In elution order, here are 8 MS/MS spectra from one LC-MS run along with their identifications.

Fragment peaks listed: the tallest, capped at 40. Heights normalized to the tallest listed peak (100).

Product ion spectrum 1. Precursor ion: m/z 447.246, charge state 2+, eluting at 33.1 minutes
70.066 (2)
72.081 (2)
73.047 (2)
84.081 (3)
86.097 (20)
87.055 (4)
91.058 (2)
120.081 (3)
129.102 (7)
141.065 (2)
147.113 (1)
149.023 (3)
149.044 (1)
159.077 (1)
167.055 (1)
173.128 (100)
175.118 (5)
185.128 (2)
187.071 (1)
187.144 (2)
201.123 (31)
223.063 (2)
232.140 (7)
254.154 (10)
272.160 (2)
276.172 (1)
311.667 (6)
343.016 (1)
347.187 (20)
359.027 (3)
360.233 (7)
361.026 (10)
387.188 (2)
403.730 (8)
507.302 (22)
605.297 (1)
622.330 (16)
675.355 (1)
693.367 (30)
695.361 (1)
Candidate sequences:
1. SLADFKGR (99%)
Explained intensity: 87%
Ion assignments: a2 at 173.128 | b2 at 201.123 | y6 at 693.367 | y4 at 507.302 | y6++ at 347.187 | immonium L/I at 86.097 | y5 at 622.330 | y4++ at 254.154 | y7++ at 403.730 | y3 at 360.233 | y2 at 232.140 | y5++ at 311.667 | y1 at 175.118 | immonium K-NH3 at 84.081 | immonium F at 120.081 | b3 at 272.160 | b4 at 387.188 | internal LA at 185.128 | internal FK at 276.172 | internal AD at 187.071 | y5-NH3 at 605.297 | y6-H2O at 675.355 | internal AD-CO at 159.077

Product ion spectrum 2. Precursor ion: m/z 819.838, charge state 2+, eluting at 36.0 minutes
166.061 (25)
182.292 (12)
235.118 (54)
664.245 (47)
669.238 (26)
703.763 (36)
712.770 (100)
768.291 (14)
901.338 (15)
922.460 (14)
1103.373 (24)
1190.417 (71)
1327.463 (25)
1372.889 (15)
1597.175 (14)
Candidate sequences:
1. LTPHSSDDDDMSYR (90%)
Explained intensity: 78%
Ion assignments: y12++ at 712.770 | y10 at 1190.417 | internal PH at 235.118 | y11++ at 664.245 | y12-H2O++ at 703.763 | y11 at 1327.463 | y9 at 1103.373 | y7 at 901.338 | y6-H2O at 768.291

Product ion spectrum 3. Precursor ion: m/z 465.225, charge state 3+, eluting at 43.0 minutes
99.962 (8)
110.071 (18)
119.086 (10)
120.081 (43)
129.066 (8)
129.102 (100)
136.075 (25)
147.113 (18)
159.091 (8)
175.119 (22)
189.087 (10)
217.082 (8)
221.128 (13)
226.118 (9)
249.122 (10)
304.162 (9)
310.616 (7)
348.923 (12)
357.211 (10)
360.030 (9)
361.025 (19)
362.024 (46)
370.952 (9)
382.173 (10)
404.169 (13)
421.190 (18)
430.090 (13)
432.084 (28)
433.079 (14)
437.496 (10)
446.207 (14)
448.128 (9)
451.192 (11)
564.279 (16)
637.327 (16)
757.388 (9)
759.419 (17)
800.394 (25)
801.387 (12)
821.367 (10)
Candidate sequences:
1. TDDKIQELM[Oxidation]ER (90%)
Explained intensity: 13%
Ion assignments: y1 at 175.119 | y4 at 564.279 | y3 at 451.192 | y6 at 821.367 | a2 at 189.087 | y2 at 304.162 | b2 at 217.082

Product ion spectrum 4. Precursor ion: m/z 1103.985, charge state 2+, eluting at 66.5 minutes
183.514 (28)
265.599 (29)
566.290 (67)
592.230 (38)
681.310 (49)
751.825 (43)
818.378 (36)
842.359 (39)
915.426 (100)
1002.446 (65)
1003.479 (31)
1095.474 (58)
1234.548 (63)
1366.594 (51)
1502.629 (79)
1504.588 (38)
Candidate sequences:
1. GFSAGGDIHMMTSPHDSGQFK (90%)
Explained intensity: 78%
Ion assignments: y8 at 915.426 | y13 at 1502.629 | y5 at 566.290 | y9 at 1002.446 | y11 at 1234.548 | precursor-NH3++ at 1095.474 | y6 at 681.310 | y13++ at 751.825 | b9 at 842.359 | b7 at 592.230 | y7 at 818.378

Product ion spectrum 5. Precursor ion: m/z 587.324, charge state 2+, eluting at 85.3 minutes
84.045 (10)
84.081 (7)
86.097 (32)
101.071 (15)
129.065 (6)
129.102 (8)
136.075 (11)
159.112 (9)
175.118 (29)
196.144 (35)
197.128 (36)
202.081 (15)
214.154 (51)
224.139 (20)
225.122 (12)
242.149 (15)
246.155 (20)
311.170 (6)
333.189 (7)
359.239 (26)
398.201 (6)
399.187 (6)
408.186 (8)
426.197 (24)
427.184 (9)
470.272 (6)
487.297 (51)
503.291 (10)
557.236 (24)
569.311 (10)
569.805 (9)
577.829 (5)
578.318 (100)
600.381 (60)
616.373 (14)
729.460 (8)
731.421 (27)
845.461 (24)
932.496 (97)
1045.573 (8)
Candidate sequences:
1. QLSNMLQLAR (99%)
Explained intensity: 77%
Ion assignments: precursor-H2O++ at 578.318 | y8 at 932.496 | y5 at 600.381 | y4 at 487.297 | a2 at 214.154 | immonium L/I at 86.097 | y1 at 175.118 | y6 at 731.421 | y3 at 359.239 | y7 at 845.461 | b4-NH3 at 426.197 | b5-NH3 at 557.236 | y2 at 246.155 | b2-H2O at 224.139 | b2 at 242.149 | internal SN at 202.081 | a1 at 101.071 | b2-NH3 at 225.122 | immonium Q-NH3 at 84.045 | y9 at 1045.573 | b3-H2O at 311.170 | y4-NH3 at 470.272

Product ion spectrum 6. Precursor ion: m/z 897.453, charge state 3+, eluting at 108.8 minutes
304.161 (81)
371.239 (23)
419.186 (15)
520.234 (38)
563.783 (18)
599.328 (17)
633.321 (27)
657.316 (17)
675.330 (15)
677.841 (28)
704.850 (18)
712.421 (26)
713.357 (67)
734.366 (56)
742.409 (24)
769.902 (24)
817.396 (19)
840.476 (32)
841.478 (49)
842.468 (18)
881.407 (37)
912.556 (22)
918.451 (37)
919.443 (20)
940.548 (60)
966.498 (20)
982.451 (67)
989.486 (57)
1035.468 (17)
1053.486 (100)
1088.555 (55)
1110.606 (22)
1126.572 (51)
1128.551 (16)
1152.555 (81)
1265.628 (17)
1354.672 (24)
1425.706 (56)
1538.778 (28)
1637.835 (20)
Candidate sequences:
1. TRIPMLQNGDIDAIVATM[Oxidation]TITDER (99%)
Explained intensity: 77%
Ion assignments: y9 at 1053.486 | y10 at 1152.555 | y2 at 304.161 | b13++ at 713.357 | y8 at 982.451 | y9-CH4SO at 989.486 | y6 at 734.366 | b13 at 1425.706 | y10-CH4SO at 1088.555 | b10 at 1126.572 | y4 at 520.234 | y8-CH4SO at 918.451 | y7 at 881.407 | b7 at 840.476 | b12++ at 677.841 | b14 at 1538.778 | y5 at 633.321 | b6 at 712.421 | b14++ at 769.902 | b12 at 1354.672 | b3 at 371.239 | b13-NH3++ at 704.850 | b10++ at 563.783 | y11 at 1265.628 | b5 at 599.328 | y9-H2O at 1035.468 | y3 at 419.186

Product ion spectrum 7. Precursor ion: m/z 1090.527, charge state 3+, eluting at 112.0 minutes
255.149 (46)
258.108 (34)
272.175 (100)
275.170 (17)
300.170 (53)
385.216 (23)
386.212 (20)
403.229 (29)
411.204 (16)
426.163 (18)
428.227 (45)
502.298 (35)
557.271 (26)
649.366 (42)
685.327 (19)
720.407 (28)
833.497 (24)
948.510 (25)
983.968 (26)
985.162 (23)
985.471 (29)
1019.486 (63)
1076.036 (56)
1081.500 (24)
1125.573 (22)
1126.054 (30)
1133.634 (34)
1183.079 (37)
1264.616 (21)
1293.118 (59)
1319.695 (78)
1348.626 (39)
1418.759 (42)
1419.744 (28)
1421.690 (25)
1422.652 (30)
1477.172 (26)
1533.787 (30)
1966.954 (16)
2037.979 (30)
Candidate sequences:
1. WLQEQGYDVIAC[Carbamidomethyl]C[Carbamidomethyl]LDVGEGKDLAFVQQK (99%)
Explained intensity: 82%
Ion assignments: a2 at 272.175 | y12 at 1319.695 | y18++ at 1019.486 | y23++ at 1293.118 | y19++ at 1076.036 | b2 at 300.170 | b3 at 428.227 | y5 at 649.366 | y13 at 1418.759 | y24-NH3++ at 1348.626 | y21++ at 1183.079 | y4 at 502.298 | y10 at 1133.634 | internal QE at 258.108 | y14 at 1533.787 | y18 at 2037.979 | y3 at 403.229 | y6 at 720.407 | b4 at 557.271 | y17++ at 983.968 | y26-NH3++ at 1477.172 | y8 at 948.510 | y25++ at 1421.690 | y7 at 833.497 | y3-H2O at 385.216 | y20++ at 1125.573 | y22++ at 1264.616 | b5 at 685.327 | y2 at 275.170 | y17 at 1966.954 | b3-NH3 at 411.204

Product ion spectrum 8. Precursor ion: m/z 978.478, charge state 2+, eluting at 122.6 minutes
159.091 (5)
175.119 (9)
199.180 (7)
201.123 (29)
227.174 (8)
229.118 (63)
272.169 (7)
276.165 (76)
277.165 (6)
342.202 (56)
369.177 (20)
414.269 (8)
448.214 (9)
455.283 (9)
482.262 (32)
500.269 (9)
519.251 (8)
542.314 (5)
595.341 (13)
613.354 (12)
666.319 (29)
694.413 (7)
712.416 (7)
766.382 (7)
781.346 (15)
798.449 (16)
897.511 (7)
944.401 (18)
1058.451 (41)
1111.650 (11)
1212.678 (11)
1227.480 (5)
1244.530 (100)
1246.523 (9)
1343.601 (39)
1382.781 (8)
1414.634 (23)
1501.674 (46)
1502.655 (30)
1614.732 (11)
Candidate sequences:
1. DLLLSAVWNYDFAGDTR (99%)
Explained intensity: 76%
Ion assignments: y10 at 1244.530 | y2 at 276.165 | b2 at 229.118 | b3 at 342.202 | y13 at 1501.674 | y9 at 1058.451 | y11 at 1343.601 | y6 at 666.319 | a2 at 201.123 | y12 at 1414.634 | y8 at 944.401 | y7 at 781.346 | b6-H2O at 595.341 | b6 at 613.354 | b4 at 455.283 | y1 at 175.119 | y4 at 448.214 | internal LL at 227.174 | y5 at 519.251 | internal LL-CO at 199.180 | b7 at 712.416 | b7-H2O at 694.413 | immonium W at 159.091 | b5 at 542.314

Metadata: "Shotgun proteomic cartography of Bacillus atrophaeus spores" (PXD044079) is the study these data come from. Source species: Bacillus atrophaeus ATCC 9372. The sample: strain: ATCC 9372; material: spores; extract: SDS-PAGE single band, trypsin digest. Enzyme used for proteolysis: trypsin. Data acquired on Q Exactive HF.